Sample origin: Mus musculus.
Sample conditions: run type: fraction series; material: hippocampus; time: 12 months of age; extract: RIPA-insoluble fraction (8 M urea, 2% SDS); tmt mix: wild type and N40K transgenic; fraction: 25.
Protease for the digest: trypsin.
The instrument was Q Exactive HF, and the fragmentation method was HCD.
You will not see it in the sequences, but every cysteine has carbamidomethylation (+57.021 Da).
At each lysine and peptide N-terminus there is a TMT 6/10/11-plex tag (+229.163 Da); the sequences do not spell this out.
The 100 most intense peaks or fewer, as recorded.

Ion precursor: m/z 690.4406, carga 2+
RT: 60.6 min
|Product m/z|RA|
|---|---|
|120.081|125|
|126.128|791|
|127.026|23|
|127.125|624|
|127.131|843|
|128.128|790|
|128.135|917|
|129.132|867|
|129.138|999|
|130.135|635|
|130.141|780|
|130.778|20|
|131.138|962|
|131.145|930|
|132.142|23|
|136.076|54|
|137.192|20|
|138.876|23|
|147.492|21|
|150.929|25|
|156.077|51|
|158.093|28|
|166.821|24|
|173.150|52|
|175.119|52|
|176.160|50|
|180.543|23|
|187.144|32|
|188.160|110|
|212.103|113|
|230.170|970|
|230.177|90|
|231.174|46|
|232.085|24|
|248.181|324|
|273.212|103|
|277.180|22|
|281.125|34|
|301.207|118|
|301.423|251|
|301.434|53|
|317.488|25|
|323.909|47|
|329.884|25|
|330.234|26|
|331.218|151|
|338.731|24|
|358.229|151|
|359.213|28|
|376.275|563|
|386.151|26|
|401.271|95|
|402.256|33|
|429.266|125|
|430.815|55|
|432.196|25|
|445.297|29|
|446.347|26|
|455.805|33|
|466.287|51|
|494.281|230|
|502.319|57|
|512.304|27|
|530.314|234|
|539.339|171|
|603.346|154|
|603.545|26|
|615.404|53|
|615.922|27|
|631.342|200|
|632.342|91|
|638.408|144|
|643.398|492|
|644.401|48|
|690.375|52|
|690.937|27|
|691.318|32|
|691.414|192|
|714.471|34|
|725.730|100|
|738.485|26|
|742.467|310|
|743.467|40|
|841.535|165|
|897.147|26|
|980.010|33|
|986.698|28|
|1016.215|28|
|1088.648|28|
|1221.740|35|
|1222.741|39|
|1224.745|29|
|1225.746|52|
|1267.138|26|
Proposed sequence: AGATLVVYK
ID confidence: 99%
Mods: only the fixed ones | Molecular formula: C59[13C]8H112N12[15N]2O16 | Calculated mass: 1378.8590 Da | Share of listed intensity explained: 78% | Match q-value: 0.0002 | Protein match: F-box only protein 42 (Fbxo42, Q6PDJ6) | Species: Mus musculus | Observed mass: 1378.867 Da | Order not fixed by the main ion series: none
Peak labels: 126.128: tag reporter, 127.125: tag reporter, 127.131: tag reporter, 128.128: tag reporter, 128.135: tag reporter, 129.132: tag reporter, 129.138: tag reporter, 130.135: tag reporter, 130.141: tag reporter, 131.138: tag reporter, 131.145: tag reporter, 132.142: tag reporter 13C, 136.076: imm(Y), 230.170: tag ion, 231.174: tag ion 13C, 273.212: a1, 301.207: b1, 330.234: a2, 358.229: b2, 376.275: y1, 401.271: a3, 429.266: b3, 502.319: a4, 512.304: b4-H2O, 530.314: b4, 539.339: y2, 615.404: a5, 638.408: y3, 643.398: b5, 644.401: b5 13C, 714.471: a6, 742.467: b6, 743.467: b6 13C, 841.535: b7